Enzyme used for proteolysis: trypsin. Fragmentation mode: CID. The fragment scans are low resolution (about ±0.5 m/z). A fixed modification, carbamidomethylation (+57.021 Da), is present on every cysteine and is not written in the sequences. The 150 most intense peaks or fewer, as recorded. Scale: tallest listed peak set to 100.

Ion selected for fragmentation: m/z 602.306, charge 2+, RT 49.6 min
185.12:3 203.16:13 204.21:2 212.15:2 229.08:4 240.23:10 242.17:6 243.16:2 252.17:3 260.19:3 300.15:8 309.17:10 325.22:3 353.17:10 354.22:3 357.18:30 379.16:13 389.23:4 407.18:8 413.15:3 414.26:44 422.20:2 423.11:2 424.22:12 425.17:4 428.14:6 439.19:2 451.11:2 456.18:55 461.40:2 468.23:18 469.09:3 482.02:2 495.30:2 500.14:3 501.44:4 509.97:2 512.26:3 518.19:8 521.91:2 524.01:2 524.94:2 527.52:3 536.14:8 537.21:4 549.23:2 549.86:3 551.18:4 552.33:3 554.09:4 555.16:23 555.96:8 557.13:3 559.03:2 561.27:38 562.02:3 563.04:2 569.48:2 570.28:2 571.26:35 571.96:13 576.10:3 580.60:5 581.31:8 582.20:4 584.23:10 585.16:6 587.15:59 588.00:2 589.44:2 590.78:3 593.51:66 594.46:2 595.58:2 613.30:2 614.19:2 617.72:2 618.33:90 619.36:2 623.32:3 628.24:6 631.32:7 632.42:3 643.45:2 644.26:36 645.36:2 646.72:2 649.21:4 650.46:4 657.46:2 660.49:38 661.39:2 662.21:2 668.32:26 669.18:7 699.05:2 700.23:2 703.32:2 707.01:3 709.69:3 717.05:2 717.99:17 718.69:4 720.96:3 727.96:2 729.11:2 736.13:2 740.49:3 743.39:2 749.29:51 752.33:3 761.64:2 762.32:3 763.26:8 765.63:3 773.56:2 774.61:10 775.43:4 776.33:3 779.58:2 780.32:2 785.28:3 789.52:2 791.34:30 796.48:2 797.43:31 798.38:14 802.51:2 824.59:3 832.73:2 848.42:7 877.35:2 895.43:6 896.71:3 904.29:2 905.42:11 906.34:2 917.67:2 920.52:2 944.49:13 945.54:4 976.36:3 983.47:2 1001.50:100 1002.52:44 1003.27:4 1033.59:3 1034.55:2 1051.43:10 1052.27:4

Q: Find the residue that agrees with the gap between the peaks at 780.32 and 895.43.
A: The match is aspartate (D): gap 115.11, residue mass 115.03.

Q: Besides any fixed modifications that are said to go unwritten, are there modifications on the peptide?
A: Yes, this peptide has a heavy SILAC label on K11.

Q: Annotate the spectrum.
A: y2 252.17 | y3 309.17 | y4 424.22 | y5 555.16 | y6 668.32 | y7 797.43 | y8 944.49 | y9 1001.50 | b2 203.16 | b3 260.19 | b5 536.14 | b7 780.32 | b8 895.43 | b10 1051.43 | y9-H2O 983.47 | b2-H2O 185.12 | b3-H2O 242.17 | b4-H2O 389.23 | b5-H2O 518.19 | b6-H2O 631.32 | b7-H2O 762.32 | a4 379.16 | prec-H2O 2+ 593.51 | y4 M+1 425.17 | y5 M+1 555.96 | b6-H2O M+1 632.42 | y6 M+1 669.18 | y7 M+1 798.38 | y8 M+1 945.54 | y9 M+1 1002.52 | b10 M+1 1052.27

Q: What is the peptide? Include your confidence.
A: TTGFELMDGVK[+6.0201], 99%

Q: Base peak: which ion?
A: What appears at m/z 1001.50 is y9, namely the last 9 residues (GFELMDGVK), charge 1+.

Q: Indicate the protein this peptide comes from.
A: Desmoglein-1-alpha (Dsg1a, Q61495), residues 669 to 679; number of other genes with the same peptide: 3.

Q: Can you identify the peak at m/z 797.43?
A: The ion observed at m/z 797.43 is y7. It represents the last 7 residues (ELMDGVK), charge 1+.

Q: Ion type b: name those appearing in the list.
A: b2, b3, b5, b7, b8 and b10.